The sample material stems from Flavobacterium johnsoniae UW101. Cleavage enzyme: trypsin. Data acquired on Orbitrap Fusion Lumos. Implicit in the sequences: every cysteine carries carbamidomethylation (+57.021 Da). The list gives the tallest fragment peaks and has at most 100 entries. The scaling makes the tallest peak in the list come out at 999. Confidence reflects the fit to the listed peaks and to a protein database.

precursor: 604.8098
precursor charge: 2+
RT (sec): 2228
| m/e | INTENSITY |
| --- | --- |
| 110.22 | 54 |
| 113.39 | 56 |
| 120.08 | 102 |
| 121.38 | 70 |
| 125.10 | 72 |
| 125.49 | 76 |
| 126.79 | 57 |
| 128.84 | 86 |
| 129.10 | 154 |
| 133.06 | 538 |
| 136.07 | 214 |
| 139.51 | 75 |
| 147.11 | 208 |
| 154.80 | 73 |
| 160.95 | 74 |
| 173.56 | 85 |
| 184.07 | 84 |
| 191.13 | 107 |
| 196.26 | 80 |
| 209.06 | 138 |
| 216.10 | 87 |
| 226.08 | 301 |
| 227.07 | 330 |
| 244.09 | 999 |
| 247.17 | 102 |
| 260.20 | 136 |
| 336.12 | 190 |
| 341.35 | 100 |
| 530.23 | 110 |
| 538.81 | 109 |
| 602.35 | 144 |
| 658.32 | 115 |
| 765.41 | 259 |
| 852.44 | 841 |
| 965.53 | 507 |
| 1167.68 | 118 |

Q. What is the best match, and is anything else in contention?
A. {"DQLSYDQVLK": "99%"}

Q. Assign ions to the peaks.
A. 244.09 -> b2 | 852.44 -> y7 | 965.53 -> y8 | 227.07 -> b2-NH3 | 226.08 -> b2-H2O | 765.41 -> y6 | 136.07 -> immonium Y | 147.11 -> y1 | 129.10 -> y1-H2O | 602.35 -> y5 | 260.20 -> y2 | 216.10 -> a2